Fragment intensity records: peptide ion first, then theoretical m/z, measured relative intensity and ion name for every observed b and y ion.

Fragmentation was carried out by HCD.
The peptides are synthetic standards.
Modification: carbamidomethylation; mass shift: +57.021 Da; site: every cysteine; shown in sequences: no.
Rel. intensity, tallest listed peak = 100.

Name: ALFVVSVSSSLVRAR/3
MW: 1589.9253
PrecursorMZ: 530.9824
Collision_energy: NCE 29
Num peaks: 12
175.119 2 y1
185.128 16 b2
332.197 17 b3
394.741 1 y7++
431.265 5 b4
438.257 6 y8++
487.791 8 y9++
531.307 66 y10++
580.841 100 y11++
630.375 57 y12++
703.909 91 y13++
760.451 1 y14++

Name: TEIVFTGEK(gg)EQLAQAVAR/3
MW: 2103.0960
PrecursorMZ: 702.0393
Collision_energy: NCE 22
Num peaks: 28
175.119 4 y1
231.098 62 b2
246.156 8 y2
344.182 43 b3
345.224 6 y3
416.262 14 y4
428.754 3 y8++
443.250 20 b4
544.320 20 y5
590.318 8 b5
614.344 5 y10++
615.357 33 y6
678.865 5 y11++
688.838 4 b11++
691.366 3 b6
707.376 32 y12++
728.441 14 y7
745.380 4 b12++
757.900 38 y13++
780.899 3 b13++
831.434 100 y14++
856.500 11 y8
880.447 6 b15++
880.968 75 y15++
929.981 7 b16++
937.510 70 y16++
985.543 9 y9
1119.568 5 b9

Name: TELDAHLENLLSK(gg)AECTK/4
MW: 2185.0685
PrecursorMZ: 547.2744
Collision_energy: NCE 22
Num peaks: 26
147.113 2 y1
231.098 27 b2
334.156 1 b6++
344.182 1 b3
408.191 2 y3
425.708 4 y6++
459.209 3 b4
469.224 10 y7++
512.241 5 b9++
525.766 3 y8++
526.942 1 b13+++
537.234 6 y4
568.783 8 b10++
576.630 12 y14+++
608.271 13 y5
614.972 12 y15+++
625.325 3 b11++
652.667 100 y16+++
668.841 1 b12++
695.681 14 y17+++
703.851 2 y11++
760.393 2 y12++
850.409 2 y6
937.441 8 y7
1023.474 2 b9
1136.558 2 b10

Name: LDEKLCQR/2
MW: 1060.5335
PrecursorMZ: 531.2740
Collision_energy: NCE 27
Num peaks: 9
229.118 14 b2
352.697 14 y5++
417.219 100 y6++
463.208 29 y3
474.732 43 y7++
576.292 50 y4
599.340 7 b5
704.387 14 y5
833.430 14 y6

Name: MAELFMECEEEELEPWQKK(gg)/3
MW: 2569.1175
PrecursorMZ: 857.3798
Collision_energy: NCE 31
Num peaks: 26
203.085 34 b2
261.156 5 y1
332.127 47 b3
389.251 20 y2
400.724 19 y5++
445.212 10 b4
517.309 12 y3
592.280 7 b5
703.389 9 y4
723.320 3 b6
800.441 100 y5
852.363 4 b7
859.888 3 y12++
924.409 2 y13++
929.484 17 y6
989.930 4 y14++
1012.394 1 b8
1042.568 12 y7
1063.464 4 y15++
1120.006 1 y16++
1171.611 7 y8
1300.653 5 y9
1399.521 2 b11
1429.696 4 y10
1528.564 1 b12
1558.738 2 y11

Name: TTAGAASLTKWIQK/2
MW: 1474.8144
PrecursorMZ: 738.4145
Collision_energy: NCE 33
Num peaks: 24
147.113 42 y1
203.103 50 b2
275.171 50 y2
331.161 25 b4
388.255 25 y3
402.198 17 b5
473.235 8 b6
502.300 17 y8++
537.819 17 y9++
573.338 17 y10++
574.335 58 y4
601.848 50 y11++
637.367 92 y12++
687.891 25 y13++
702.430 33 y5
803.477 58 y6
916.561 33 y7
1003.594 100 y8
1074.631 100 y9
1088.573 25 b11
1145.668 25 y10
1201.658 25 b12
1202.689 67 y11
1273.726 67 y12

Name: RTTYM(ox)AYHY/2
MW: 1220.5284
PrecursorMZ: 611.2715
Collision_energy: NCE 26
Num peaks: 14
182.081 2 y1
319.140 47 y2
335.155 3 b5++
370.673 3 b6++
452.205 1 b7++
482.203 5 y3
520.735 100 b8++
522.267 2 b4
553.241 3 y4
669.302 5 b5
740.340 14 b6
903.403 52 b7
1040.462 3 b8
1065.435 1 y8